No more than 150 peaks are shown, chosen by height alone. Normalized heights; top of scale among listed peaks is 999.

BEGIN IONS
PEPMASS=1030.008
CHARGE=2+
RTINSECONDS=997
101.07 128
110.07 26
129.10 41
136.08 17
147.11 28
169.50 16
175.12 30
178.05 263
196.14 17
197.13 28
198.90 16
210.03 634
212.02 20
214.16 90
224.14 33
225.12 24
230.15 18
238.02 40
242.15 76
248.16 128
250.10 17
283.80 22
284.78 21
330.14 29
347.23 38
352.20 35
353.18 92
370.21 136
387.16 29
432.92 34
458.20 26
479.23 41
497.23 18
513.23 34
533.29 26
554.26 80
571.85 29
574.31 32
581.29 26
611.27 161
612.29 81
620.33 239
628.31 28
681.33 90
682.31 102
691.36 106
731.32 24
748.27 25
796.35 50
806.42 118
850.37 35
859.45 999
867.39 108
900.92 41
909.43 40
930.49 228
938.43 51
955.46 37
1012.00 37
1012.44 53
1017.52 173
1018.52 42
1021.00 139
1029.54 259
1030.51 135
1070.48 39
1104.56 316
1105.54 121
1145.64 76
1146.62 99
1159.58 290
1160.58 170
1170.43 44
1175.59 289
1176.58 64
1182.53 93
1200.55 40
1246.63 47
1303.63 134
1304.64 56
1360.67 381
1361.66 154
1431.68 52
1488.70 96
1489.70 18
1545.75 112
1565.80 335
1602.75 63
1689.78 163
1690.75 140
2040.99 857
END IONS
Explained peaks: 147.11 [y1]; 248.16 [y2]; 347.23 [y3]; 533.29 [y5]; 620.33 [y6]; 691.36 [y7]; 859.45 [y9]; 930.49 [y10]; 1017.52 [y11]; 1104.56 [y12]; 1175.59 [y13]; 1246.63 [y14]; 1303.63 [y15]; 1360.67 [y16]; 1431.68 [y17]; 1488.70 [y18]; 1545.75 [y19]; 1602.75 [y20]; 1689.78 [y21]; 909.43 [y22^2+]; 242.15 [b2]; 370.21 [b3]; 628.31 [b7]; 955.46 [b12]; 1200.55 [b15]; 129.10 [y1-H2O]; 230.15 [y2-H2O]; 900.92 [y22-NH3^2+]; 224.14 [b2-H2O]; 225.12 [b2-NH3]; 352.20 [b3-H2O]; 353.18 [b3-NH3]; 497.23 [b5-NH3]; 554.26 [b6-NH3]; 611.27 [b7-NH3]; 681.33 [b8-H2O]; 682.31 [b8-NH3]; 796.35 [b10-NH3]; 867.39 [b11-NH3]; 938.43 [b12-NH3]; 1182.53 [b15-H2O]; 101.07 [a1]; 214.16 [a2]; 1021.00 [precursor-H2O^2+]; 330.14 [internal-QSGG]; 513.23 [internal-PAASGE]; 1018.52 [y11 iso1]; 1304.64 [y15 iso1]; 1489.70 [y18 iso1]
First choice: QLQSGGGAGGAASSAPAASGEVTK
Confidence: 99%
Modifications: none
Monoisotopic mass: 2057.9978 Da
Matched intensity: 55%
Backbone bonds with an ion: 20 of 23
Protein: Adenylyl cyclase-associated protein (ACA1_296920, L8HMG4)
Residues: 26-49
Protein's organism: Acanthamoeba castellanii
Precursor neutral mass: 2058.001 Da
Residues whose order the peaks leave open: Q1-L2, P16-A17, G20-E21

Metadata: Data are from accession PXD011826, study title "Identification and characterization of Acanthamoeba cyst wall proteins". Sample source (organism): Acanthamoeba castellanii str. Neff. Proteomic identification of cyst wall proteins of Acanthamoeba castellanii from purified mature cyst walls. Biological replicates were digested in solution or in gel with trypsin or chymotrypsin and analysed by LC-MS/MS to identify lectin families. Sample conditions: strain: Neff; material: purified mature cyst walls. The peptides come from proteins digested with trypsin.